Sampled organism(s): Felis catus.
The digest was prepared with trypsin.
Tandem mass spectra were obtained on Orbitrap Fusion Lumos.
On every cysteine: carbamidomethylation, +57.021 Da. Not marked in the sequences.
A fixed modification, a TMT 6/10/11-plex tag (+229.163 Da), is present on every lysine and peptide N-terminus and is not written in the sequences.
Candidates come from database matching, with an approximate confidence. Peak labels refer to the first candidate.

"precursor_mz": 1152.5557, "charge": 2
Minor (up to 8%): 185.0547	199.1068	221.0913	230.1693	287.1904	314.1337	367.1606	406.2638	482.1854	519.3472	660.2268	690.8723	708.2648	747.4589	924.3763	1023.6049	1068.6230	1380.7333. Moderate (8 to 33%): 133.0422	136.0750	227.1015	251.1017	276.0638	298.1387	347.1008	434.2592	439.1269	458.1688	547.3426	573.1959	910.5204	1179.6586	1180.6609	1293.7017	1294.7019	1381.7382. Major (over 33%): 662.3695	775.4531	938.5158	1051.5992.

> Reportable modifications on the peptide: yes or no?
No modifications to list.

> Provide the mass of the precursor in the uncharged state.
By the relation M = (m/z − 1.00728) × 2, M is 2303.097 Da.

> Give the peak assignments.
- y8, 924.3763
- b1 +G, 287.1904
- b2 +F, 434.2592
- b3 +L, 547.3426
- b4 +D, 662.3695
- b5 +L, 775.4531
- b6 +Y, 938.5158
- b7 +L, 1051.5992
- b8 +Q, 1179.6586
- b9 +N, 1293.7017
- b10 +S, 1380.7333
- a2, 406.2638
- a3, 519.3472
- a5, 747.4589
- a6, 910.5204
- a7, 1023.6049
- int(PE-CO), 199.1068
- int(YG), 221.0913
- int(PE), 227.1015
- int(CD), 276.0638
- int(PEA), 298.1387
- int(SPE), 314.1337
- int(ACD), 347.1008
- int(CDY), 439.1269
- int(PEAC), 458.1688
- int(PEACD), 573.1959
- imm. C(cam), 133.0422
- imm. Y, 136.0750
- whole tag, 230.1693
- b8 M+1, 1180.6609
- b9 M+1, 1294.7019

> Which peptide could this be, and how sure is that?
1. GFLDLYLQNSPEACDYGL | near certain, 99%

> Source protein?
Glutathione-dependent dehydroascorbate reductase (GSTO1, A0ABI7VZF3), residues 332 to 349.

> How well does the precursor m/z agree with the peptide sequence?
That is an error of -0.6 ppm, since the calculated m/z is 1152.5564.